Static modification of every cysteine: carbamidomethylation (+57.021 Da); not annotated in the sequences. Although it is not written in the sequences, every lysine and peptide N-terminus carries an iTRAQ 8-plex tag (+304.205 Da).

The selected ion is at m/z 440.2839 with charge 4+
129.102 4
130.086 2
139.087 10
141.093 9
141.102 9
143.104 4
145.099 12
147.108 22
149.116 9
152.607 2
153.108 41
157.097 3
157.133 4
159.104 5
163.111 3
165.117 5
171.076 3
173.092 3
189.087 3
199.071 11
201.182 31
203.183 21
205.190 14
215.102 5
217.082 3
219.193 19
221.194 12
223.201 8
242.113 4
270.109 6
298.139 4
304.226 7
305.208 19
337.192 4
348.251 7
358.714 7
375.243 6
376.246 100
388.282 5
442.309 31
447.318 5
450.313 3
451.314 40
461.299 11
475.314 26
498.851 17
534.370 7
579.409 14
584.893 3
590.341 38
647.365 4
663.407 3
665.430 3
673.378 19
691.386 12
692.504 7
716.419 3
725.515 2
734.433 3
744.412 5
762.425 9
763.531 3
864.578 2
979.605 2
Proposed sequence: AVDTALKK
P(correct): 99%
Close rivals: none close
Precursor error: -6.5 ppm
Intensity explained: 51%
Cleavages seen: 7 of 7
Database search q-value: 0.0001
Measured neutral mass: 1757.106 Da
Order not fixed by the main ion series: none
Fragment ions: 451.314 is y1; 442.309 is y2++; 498.851 is y3++; 534.370 is y4++; 584.893 is y5++; 376.246 is b1; 475.314 is b2; 590.341 is b3; 691.386 is b4; 762.425 is b5; 673.378 is b4-H2O; 744.412 is b5-H2O; 348.251 is a1; 447.318 is a2; 734.433 is a5; 173.092 is int TA; 189.087 is int DT-CO; 199.071 is int DT-H2O; 215.102 is int VD; 217.082 is int DT; 305.208 is cleaved tag

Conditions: Organism(s): Capra hircus. Experimental condition: strain: Anhui white goat; material: ovary; itraq mix: prepubertal and pubertal ovaries. The enzyme used for digestion was trypsin. Instrument for these spectra: Q Exactive HF.